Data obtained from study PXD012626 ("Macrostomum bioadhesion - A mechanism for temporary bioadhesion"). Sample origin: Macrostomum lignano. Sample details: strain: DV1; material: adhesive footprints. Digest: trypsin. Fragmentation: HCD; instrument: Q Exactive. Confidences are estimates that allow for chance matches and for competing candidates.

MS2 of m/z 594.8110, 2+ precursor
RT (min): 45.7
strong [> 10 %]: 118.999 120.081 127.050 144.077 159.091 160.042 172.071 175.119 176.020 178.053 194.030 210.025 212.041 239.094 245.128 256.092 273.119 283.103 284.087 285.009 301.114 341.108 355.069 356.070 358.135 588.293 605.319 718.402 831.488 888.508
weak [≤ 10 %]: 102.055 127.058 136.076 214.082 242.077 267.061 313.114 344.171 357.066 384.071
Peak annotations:
ion	m/z
y1	175.119
y4	605.319
y5	718.402
y6	831.488
y7	888.508
b1	172.071
b2	301.114
b3	358.135
y2-17	344.171
y4-17	588.293
b2-18	283.103
b2-17	284.087
b3-17	341.108
a1	144.077
a2	273.119
int(PF)	245.128
immonium E	102.055
immonium F	120.081
immonium W	159.091
Shortlist: {"(+57.02)-NEGLLPFWR": "65%", "NE(+57.02)GLLPFWR": "10%"}
Precursor neutral mass: 1187.607 Da